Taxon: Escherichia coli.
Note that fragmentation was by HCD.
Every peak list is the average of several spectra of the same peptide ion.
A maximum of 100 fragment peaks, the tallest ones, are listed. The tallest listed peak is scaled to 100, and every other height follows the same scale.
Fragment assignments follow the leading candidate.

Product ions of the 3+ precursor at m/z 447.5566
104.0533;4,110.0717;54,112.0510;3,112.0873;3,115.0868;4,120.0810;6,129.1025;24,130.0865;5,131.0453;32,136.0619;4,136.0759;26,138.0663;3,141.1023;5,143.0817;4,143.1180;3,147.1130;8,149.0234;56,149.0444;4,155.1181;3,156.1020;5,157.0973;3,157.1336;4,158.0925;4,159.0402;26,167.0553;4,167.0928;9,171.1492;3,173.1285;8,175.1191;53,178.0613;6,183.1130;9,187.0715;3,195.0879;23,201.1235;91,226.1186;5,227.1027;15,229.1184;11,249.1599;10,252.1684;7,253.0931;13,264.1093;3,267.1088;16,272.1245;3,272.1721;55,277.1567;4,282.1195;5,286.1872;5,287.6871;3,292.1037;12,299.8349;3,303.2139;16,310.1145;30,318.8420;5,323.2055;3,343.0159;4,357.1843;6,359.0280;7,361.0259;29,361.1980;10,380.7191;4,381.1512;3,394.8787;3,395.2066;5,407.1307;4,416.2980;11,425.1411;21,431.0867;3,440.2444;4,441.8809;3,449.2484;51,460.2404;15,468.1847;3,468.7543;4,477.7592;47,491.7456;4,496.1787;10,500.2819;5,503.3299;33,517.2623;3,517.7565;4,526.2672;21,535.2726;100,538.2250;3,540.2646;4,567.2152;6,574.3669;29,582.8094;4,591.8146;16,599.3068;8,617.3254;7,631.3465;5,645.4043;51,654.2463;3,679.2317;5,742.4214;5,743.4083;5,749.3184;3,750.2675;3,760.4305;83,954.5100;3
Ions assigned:
mz,ion
110.0717,immonium H
112.0873,immonium R-NH3
115.0868,internal AA-CO
131.0453,a1
143.0817,internal AA
158.0925,y1-NH3
159.0402,b1
167.0928,internal GH-CO
173.1285,internal SI-CO
175.1191,y1
183.1130,internal SI-H2O
187.0715,internal DA
195.0879,internal GH
201.1235,internal SI
229.1184,internal ID
252.1684,y4²⁺
253.0931,internal HD
272.1245,b2
286.1872,y2-NH3
287.6871,y5²⁺
303.2139,y2
310.1145,internal DGH
318.8420,y9³⁺
323.2055,y6²⁺
357.1843,y10³⁺
380.7191,y7²⁺
381.1512,internal GHDA
394.8787,y11³⁺
416.2980,y3
425.1411,internal DGHD
440.2444,y8-H2O²⁺
441.8809,p-NH3³⁺
449.2484,y8²⁺
468.7543,y9-H2O²⁺
477.7592,y9²⁺
503.3299,y4
526.2672,y10-H2O²⁺
535.2726,y10²⁺
574.3669,y5
582.8094,y11-H2O²⁺
591.8146,y11²⁺
645.4043,y6
742.4214,y7-H2O
743.4083,y7-NH3
760.4305,y7
954.5100,y9
Best match: [Carbamyl]-DIDGHDAASIKR
Est. probability: 99%
Modifications: carbamylation on the N-terminus
Chemical formula: C54H89N19O21
Backbone bonds with an ion: 11 of 11
Species: Escherichia coli